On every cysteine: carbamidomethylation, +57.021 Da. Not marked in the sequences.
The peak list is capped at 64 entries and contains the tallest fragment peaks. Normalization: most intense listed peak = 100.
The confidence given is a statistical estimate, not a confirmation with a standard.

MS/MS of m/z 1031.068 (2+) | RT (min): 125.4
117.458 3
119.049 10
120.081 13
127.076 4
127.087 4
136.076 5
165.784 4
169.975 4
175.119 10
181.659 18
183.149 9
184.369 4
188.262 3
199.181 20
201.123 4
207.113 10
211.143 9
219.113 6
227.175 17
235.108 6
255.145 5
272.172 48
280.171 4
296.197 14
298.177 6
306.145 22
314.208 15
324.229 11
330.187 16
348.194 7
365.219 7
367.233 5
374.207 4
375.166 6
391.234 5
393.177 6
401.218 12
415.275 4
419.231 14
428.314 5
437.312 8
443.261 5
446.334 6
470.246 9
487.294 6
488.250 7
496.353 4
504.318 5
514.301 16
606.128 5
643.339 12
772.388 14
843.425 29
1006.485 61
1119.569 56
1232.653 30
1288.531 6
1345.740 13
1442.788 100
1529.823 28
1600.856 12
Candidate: LLSFASPLLLYAEEIEPR
Conf.: 99%
Other contenders: none close
From protein: Trehalase (Rv2402, P71741) | Residues: 619-636 | Measured neutral mass: 2060.121 Da
Explained peaks: y1 175.12 | y2 272.17 | y3 401.22 | y4 514.30 | y5 643.34 | y6 772.39 | y7 843.43 | y8 1006.49 | y9 1119.57 | y10 1232.65 | y11 1345.74 | y12 1442.79 | y13 1529.82 | y14 1600.86 | b2 227.18 | b3 314.21 | y2-NH3 255.15 | b3-H2O 296.20 | b4-H2O 443.26 | a2 199.18 | PL-CO internal 183.15 | LS internal 201.12 | SF-CO internal 207.11 | PL internal 211.14 | FA internal 219.11 | SF internal 235.11 | SPL internal 298.18 | SFA internal 306.15 | PLL internal 324.23 | LSF internal 348.19 | SFAS internal 393.18 | LSFA internal 419.23 | PLLL internal 437.31 | imm. F 120.08 | imm. Y 136.08

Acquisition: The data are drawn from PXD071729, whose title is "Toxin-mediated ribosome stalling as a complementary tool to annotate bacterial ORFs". The biological material was derived from Mycobacterium tuberculosis H37Rv. The proteins had been digested by trypsin. Tandem mass spectra were obtained on Orbitrap Eclipse.